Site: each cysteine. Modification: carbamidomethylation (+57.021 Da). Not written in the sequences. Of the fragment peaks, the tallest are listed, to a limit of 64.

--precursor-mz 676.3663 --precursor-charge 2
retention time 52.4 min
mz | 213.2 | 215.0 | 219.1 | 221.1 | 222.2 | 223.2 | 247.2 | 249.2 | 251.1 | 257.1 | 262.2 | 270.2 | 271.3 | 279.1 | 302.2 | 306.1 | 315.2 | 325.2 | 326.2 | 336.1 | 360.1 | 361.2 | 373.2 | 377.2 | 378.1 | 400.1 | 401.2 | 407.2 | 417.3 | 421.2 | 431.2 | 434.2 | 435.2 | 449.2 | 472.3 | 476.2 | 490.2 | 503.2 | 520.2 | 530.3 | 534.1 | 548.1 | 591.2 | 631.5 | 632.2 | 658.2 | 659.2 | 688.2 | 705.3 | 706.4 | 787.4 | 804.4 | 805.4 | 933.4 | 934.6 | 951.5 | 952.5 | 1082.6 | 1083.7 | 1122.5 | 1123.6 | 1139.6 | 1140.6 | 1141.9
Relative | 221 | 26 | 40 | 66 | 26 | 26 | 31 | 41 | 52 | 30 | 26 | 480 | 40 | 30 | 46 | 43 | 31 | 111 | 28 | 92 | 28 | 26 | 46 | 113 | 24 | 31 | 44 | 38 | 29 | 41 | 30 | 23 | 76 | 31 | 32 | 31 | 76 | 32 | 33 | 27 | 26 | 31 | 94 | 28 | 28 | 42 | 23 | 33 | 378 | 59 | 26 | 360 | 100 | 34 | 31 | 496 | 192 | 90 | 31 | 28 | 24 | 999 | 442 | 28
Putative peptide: VIGMFVNTLAMR - confident, 99%
PTMs: none | Formula: C60H102N16O15S2 | Monoisotopic mass: 1350.7152 Da | Intensity explained: 76% | Backbone bonds with an ion: 9 of 11 | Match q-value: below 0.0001 | From protein: Plipastatin synthase subunit B (ppsB, P39846) | Precursor neutral mass: 1350.718 Da
Fragment assignments: 306.1 is y2; 377.2 is y3; 490.2 is y4; 591.2 is y5; 705.3 is y6; 804.4 is y7; 951.5 is y8; 476.2 is y8++; 1082.6 is y9; 1139.6 is y10; 213.2 is b2; 270.2 is b3; 401.2 is b4; 472.3 is y4-H2O; 787.4 is y7-NH3; 933.4 is y8-H2O; 1122.5 is y10-NH3; 530.3 is b5-H2O; 373.2 is a4; 520.2 is a5; 378.1 is y3 M+1; 706.4 is y6 M+1; 805.4 is y7 M+1; 952.5 is y8 M+1; 1083.7 is y9 M+1; 1123.6 is y10-NH3 M+1; 1140.6 is y10 M+1

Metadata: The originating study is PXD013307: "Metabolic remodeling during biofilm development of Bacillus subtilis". Species of origin: Bacillus subtilis subsp. subtilis NCIB 3610 = ATCC 6051 = DSM 10. Sample details: strain: NCIB 3610; material: pellicle biofilm cells; time: 32 h. Cleavage enzyme: trypsin. Fragmentation used: HCD. Fragment masses are of low resolution, good to about 0.5 m/z.